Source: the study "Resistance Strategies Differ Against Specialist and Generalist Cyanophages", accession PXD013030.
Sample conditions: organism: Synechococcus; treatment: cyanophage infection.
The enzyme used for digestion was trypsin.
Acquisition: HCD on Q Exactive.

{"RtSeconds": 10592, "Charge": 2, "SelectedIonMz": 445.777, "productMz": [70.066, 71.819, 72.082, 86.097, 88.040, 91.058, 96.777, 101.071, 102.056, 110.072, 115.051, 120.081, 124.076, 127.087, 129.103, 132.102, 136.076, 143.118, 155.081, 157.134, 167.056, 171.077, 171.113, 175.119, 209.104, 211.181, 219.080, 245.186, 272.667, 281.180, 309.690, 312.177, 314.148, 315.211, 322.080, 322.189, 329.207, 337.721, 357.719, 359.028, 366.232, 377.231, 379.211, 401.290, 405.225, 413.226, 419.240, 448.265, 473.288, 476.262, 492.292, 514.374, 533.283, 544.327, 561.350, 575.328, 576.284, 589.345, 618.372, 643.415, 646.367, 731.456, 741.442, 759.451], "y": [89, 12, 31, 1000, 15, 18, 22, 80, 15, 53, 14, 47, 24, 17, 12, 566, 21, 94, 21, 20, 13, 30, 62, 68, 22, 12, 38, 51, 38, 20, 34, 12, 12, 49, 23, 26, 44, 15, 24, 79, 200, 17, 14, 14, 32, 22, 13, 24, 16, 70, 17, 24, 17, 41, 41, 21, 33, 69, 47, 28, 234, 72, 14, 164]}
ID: GPLHALGLL - 50%; or GPLHAIGLL - 50%
The sequence fits with Ile and with Leu.
Ions assigned (best match): 132.102 = y1; 245.186 = y2; 155.081 = b2; 405.225 = b4; 476.262 = b5; 589.345 = b6; 646.367 = b7; 759.451 = b8; 741.442 = b8-H2O; 127.087 = a2; 377.231 = a4; 448.265 = a5; 561.350 = a6; 618.372 = a7; 731.456 = a8; 143.118 = int(LG-CO); 171.113 = int(LG); 209.104 = int(HA); 322.189 = int(LHA); 379.211 = int(HALG); 419.240 = int(PLHA); 70.066 = imm(P); 86.097 = imm(L/I); 110.072 = imm(H)